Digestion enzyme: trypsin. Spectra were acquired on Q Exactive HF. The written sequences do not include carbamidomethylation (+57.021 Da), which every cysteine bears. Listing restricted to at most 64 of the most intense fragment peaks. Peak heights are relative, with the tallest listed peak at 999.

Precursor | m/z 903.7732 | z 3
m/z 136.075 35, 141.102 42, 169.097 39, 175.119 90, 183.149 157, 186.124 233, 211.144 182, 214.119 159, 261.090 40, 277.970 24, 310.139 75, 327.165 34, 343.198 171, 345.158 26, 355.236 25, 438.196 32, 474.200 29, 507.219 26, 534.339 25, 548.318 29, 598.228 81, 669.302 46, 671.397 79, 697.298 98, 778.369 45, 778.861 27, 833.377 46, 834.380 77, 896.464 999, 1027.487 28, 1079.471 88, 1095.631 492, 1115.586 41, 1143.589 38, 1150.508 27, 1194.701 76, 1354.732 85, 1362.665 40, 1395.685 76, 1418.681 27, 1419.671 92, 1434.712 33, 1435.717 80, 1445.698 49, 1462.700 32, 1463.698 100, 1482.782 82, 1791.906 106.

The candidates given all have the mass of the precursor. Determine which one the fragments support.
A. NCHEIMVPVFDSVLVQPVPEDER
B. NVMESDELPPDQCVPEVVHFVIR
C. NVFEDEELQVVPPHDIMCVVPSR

B

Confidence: confident
Marked peaks: 175.119 [y1], 183.149 [int LP-CO], 186.124 [a2], 211.144 [int LP], 214.119 [b2], 261.090 [int ME], 310.139 [int PPD], 345.158 [b3], 438.196 [int PPDQ], 474.200 [b4], 534.339 [y4], 548.318 [y9++], 598.228 [int PPDQC], 671.397 [y5], 697.298 [int PPDQCV], 896.464 [y15++], 1079.471 [b19-H2O++], 1095.631 [y9], 1194.701 [y10], 1354.732 [y11], 1482.782 [y12], 1791.906 [y15]